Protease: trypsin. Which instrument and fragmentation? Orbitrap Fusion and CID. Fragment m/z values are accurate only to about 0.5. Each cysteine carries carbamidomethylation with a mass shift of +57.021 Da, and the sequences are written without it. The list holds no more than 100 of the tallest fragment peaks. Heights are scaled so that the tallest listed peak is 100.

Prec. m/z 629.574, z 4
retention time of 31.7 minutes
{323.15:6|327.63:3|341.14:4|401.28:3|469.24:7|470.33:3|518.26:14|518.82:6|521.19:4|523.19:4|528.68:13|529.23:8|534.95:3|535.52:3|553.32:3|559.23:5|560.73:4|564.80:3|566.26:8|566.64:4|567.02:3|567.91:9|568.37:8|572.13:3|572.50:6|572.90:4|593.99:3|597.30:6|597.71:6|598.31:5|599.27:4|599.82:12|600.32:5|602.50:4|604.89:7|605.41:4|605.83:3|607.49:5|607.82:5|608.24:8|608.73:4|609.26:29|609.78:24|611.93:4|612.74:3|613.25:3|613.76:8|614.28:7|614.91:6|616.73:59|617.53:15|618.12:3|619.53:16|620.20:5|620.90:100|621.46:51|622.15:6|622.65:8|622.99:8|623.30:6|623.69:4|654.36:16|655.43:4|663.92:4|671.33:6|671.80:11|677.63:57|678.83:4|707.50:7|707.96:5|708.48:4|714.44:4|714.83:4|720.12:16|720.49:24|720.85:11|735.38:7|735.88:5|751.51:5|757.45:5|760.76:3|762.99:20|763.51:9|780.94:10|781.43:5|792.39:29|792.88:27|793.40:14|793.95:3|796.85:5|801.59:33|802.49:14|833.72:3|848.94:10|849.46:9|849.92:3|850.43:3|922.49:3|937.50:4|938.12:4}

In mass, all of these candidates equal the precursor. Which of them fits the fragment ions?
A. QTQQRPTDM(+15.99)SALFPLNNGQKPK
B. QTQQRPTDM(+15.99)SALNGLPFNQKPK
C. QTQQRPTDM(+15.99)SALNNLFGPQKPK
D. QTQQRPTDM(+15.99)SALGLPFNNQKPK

Candidate C. Matches (b and y ions) = 14 for A, 12 for B, 16 for C and 12 for D.

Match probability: 99%
Fragment matches:
mz,ion
597.30,y(5)
654.36,y(6)
655.43,y(6) 13C
677.63,y(18)³⁺
762.99,y(20)³⁺
780.94,y(14)²⁺
792.39,b(14)-H2O²⁺
801.59,y(7) or b(14)²⁺
848.94,b(15)-H2O²⁺